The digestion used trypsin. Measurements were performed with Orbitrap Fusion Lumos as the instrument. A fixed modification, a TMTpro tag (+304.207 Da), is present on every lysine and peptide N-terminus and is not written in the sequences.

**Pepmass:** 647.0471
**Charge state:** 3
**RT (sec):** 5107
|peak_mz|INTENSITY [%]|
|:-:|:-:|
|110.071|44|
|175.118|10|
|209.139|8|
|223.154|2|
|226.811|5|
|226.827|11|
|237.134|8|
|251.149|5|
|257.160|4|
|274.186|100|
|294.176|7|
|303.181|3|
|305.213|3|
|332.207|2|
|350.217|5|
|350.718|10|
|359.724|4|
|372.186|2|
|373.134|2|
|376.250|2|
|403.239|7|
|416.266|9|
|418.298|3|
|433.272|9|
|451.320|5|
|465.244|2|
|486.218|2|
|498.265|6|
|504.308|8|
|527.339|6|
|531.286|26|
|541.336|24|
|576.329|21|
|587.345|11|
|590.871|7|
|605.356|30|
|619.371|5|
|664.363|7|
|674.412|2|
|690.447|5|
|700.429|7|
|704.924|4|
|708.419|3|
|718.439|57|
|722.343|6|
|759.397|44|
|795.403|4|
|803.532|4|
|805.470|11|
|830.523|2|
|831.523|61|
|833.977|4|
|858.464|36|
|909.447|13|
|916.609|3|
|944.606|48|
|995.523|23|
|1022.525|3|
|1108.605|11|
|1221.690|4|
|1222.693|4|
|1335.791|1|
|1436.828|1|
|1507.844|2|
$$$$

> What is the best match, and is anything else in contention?
QATLLLHVIDAADVR
Conf.: firm

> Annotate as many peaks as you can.
110.071: H immonium, 175.118: y1, 209.139: internal HV-CO, 223.154: internal LH-CO, 237.134: internal HV, 251.149: internal LH, 257.160: y2-NH3, 274.186: y2, 305.213: cleaved tag, 350.217: internal LHV, 372.186: y3-NH3, 373.134: internal DAAD, 433.272: b1, 465.244: internal HVID, 498.265: y9²⁺, 504.308: b2, 531.286: y5, 541.336: b7²⁺, 587.345: b3-H2O, 590.871: b8²⁺, 605.356: b3, 690.447: a4, 700.429: b4-H2O, 704.924: b10²⁺, 718.439: b4, 759.397: y7, 803.532: a5, 831.523: b5, 858.464: y8, 916.609: a6, 944.606: b6, 995.523: y9, 1108.605: y10, 1221.690: y11, 1222.693: y11 iso1